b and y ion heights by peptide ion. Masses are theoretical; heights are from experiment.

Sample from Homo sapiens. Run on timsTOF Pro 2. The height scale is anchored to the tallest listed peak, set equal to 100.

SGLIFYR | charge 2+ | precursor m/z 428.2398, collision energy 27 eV
338.182  21% <y2>, 371.229  17% <b4>, 485.251  40% <y3>, 598.335  100% <y4>, 711.419  25% <y5>, 768.440  26% <y6>

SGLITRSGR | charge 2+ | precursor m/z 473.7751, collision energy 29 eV
258.145  33% <b3>, 576.321  30% <y5>, 628.378  36% <b6>, 689.405  100% <y6>, 715.410  39% <b7>, 772.431  16% <b8>, 802.489  46% <y7>, 859.511  29% <y8>

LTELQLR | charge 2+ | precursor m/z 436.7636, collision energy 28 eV
288.203  11% <y2>, 416.262  15% <y3>, 457.266  23% <b4>, 529.346  31% <y4>, 658.388  78% <y5>, 759.436  100% <y6>

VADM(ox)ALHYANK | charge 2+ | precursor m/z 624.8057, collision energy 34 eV
261.156  95% <y2>, 332.193  76% <y3>, 433.175  77% <b4>, 495.256  39% <y4>, 504.212  54% <b5>, 617.296  90% <b6>, 632.315  100% <y5>, 745.399  57% <y6>,
754.355  62% <b7>, 816.436  39% <y7>, 917.419  40% <b8>, 963.472  32% <y8>, 988.456  14% <b9>, 1078.499  37% <y9>, 1102.499  31% <b10>, 1149.536  49% <y10>

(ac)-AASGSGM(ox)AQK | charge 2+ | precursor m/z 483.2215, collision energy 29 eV
346.208  82% <y3>, 637.297  58% <y6>, 694.319  100% <y7>, 781.351  70% <y8>, 852.388  57% <y9>

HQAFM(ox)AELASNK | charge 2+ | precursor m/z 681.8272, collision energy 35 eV
261.156  54% <y2>, 266.125  72% <b2>, 337.162  55% <b3>, 348.188  41% <y3>, 419.225  100% <y4>, 532.309  40% <y5>, 631.266  26% <b5>, 661.352  46% <y6>,
732.389  51% <y7>, 831.345  55% <b7>, 879.424  28% <y8>, 944.429  42% <b8>, 1015.467  36% <b9>, 1026.492  37% <y9>, 1097.530  53% <y10>, 1102.499  4% <b10>,
1216.542  32% <b11>, 1225.588  19% <y11>

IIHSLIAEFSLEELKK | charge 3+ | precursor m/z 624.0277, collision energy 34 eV
388.292  68% <y3>, 451.266  59% <b4>, 517.334  68% <y4>, 556.311  50% <b10^2>, 564.350  55% <b5>, 646.377  86% <y5>, 677.434  100% <b6>, 748.472  60% <b7>,
753.924  65% <y13^2>, 759.461  86% <y6>, 822.454  70% <y14^2>, 846.493  30% <y7>, 877.514  36% <b8>, 993.562  26% <y8>, 1024.583  58% <b9>, 1193.641  38% <y10>